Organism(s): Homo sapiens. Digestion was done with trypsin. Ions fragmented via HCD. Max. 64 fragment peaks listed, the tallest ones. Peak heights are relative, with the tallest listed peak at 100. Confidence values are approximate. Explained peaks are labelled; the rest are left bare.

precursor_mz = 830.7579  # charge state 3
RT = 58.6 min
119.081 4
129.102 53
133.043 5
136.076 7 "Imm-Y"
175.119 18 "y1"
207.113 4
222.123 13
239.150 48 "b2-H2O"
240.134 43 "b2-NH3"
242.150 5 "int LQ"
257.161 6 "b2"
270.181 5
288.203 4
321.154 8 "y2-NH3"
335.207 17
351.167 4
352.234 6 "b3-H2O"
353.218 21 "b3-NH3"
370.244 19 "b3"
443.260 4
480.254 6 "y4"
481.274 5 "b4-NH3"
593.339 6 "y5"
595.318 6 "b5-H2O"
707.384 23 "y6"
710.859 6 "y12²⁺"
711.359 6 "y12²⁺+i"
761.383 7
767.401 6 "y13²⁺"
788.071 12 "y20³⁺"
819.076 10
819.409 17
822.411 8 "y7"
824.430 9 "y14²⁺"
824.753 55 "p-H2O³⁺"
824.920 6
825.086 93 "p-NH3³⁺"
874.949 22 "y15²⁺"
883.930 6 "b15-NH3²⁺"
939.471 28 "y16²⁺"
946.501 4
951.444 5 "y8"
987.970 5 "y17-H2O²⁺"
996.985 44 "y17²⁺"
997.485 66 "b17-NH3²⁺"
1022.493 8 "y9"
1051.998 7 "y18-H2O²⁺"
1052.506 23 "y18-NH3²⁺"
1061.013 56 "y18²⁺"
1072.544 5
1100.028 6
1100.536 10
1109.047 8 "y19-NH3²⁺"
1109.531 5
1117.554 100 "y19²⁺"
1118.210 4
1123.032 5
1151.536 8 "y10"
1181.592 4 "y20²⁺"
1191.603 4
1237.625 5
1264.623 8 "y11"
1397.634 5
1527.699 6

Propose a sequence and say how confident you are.
QKLQDETNLRLEAEN[Deamidated]NLAAYR
Confidence: very high, 98%